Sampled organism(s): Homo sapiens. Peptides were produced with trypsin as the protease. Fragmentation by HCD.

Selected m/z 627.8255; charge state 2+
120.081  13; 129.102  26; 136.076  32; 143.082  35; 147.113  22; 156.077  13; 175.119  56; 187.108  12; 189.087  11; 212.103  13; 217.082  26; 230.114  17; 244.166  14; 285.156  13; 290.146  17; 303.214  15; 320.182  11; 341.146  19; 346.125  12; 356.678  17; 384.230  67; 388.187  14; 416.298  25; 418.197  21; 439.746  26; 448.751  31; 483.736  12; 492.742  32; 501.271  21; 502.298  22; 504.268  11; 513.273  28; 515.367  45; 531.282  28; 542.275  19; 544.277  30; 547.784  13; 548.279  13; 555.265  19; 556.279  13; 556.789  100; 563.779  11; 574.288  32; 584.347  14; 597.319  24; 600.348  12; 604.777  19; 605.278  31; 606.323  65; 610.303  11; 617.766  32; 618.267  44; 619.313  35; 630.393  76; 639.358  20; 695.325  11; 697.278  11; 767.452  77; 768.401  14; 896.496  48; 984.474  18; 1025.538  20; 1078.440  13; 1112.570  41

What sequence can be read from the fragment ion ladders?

Precursor: m/z 627.8255; charge: 2+; neutral mass: 1253.636 Da.

y ladder, starting at 19.018 for water plus a proton, read from the C-terminus:
y1 147.113: +128.095 = K
y2 303.214: +156.101 = R
y3 416.298: +113.084 = L/I
y4 515.367: +99.069 = V
y5 630.393: +115.026 = D
y6 767.452: +137.059 = H
y7 896.496: +129.044 = E
y8 1025.538: +129.042 = E
y9 1112.570: +87.032 = S
Delta mass, final y ion to intact peptide (MH+): 142.07 = maybe A + A

Take a proton (1.007) as the start and read the b series from the N-terminus:
b? 143.082: +142.075 = maybe A + A
b? 230.114: +87.032 = S

Sequence with mass gaps: <142.075>SEEHDVLRK. I and L are not distinguished.

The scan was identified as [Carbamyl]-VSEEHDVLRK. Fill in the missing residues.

[Carbamyl]-V accounts for the 142.075 gap (calc. 142.074).
Peptide mass: 1253.636 Da (calculated).

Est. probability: 99%
Peak annotations: y1-H2O (129.102) | b1 (143.082) | y1 (147.113) | internal SE-CO (189.087) | b2-H2O (212.103) | internal SE (217.082) | b2 (230.114) | y2 (303.214) | b3-H2O (341.146) | internal SEE (346.125) | y6 2+ (384.230) | y3 (416.298) | y7-H2O 2+ (439.746) | y7 2+ (448.751) | y8-H2O 2+ (504.268) | y8 2+ (513.273) | y4 (515.367) | y9-H2O 2+ (547.784) | y9-NH3 2+ (548.279) | y9 2+ (556.789) | precursor-NH3 2+ (619.313) | y5 (630.393) | y6 (767.452) | y7 (896.496) | y8 (1025.538) | y9 (1112.570)